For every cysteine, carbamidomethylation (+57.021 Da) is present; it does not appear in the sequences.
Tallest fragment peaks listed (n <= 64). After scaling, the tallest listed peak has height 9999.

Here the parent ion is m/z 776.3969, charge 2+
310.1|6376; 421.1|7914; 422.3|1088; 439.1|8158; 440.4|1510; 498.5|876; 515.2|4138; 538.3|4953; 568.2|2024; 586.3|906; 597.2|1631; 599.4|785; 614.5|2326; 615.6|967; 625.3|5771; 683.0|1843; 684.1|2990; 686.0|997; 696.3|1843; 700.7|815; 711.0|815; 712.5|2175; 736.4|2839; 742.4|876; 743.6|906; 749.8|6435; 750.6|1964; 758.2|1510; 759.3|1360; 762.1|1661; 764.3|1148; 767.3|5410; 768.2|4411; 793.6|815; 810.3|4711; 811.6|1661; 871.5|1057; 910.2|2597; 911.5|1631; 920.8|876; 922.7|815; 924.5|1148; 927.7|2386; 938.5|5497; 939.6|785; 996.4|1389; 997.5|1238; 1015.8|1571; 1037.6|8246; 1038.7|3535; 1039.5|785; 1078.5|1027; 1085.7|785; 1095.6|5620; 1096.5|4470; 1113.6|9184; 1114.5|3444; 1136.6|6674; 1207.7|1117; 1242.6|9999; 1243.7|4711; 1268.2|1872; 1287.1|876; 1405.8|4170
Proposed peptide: GQVMVVQNASVEYK (confidence 0.99)
Elemental formula: C67H110N18O22S | Bond coverage: 11 of 13 | From protein: Protein piccolo (Pclo, Q9QYX7) | Location: 4669-4682
What each peak is:
310.1|6376 y2; 421.1|7914 ?; 422.3|1088 ?; 439.1|8158 y3; 440.4|1510 ?; 498.5|876 ?; 515.2|4138 b5; 538.3|4953 y4; 568.2|2024 ?; 586.3|906 a6; 597.2|1631 b6-NH3; 599.4|785 ?; 614.5|2326 b6; 615.6|967 b6 iso1; 625.3|5771 y5; 683.0|1843 ?; 684.1|2990 y12++; 686.0|997 ?; 696.3|1843 y6; 700.7|815 ?; 711.0|815 ?; 712.5|2175 ?; 736.4|2839 ?; 742.4|876 b7; 743.6|906 ?; 749.8|6435 ?; 750.6|1964 ?; 758.2|1510 ?; 759.3|1360 ?; 762.1|1661 ?; 764.3|1148 ?; 767.3|5410 precursor-H2O++; 768.2|4411 ?; 793.6|815 ?; 810.3|4711 y7; 811.6|1661 ?; 871.5|1057 ?; 910.2|2597 ?; 911.5|1631 ?; 920.8|876 ?; 922.7|815 ?; 924.5|1148 ?; 927.7|2386 b9; 938.5|5497 y8; 939.6|785 y8 iso1; 996.4|1389 b10-H2O; 997.5|1238 ?; 1015.8|1571 ?; 1037.6|8246 y9; 1038.7|3535 y9 iso1; 1039.5|785 ?; 1078.5|1027 ?; 1085.7|785 a11; 1095.6|5620 b11-H2O; 1096.5|4470 b11-H2O iso1; 1113.6|9184 b11; 1114.5|3444 b11 iso1; 1136.6|6674 y10; 1207.7|1117 ?; 1242.6|9999 b12; 1243.7|4711 b12 iso1; 1268.2|1872 ?; 1287.1|876 ?; 1405.8|4170 b13

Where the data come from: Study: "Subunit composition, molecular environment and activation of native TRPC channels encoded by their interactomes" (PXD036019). Species in the dataset: Mus musculus and Rattus norvegicus. Conditions of this sample: material: brain plasma membrane-enriched fraction; genotype: wild type; extract: solubilised in ComplexioLyte CL-47. enzyme=trypsin. Low-resolution MS/MS; allow 0.5 m/z on fragment masses.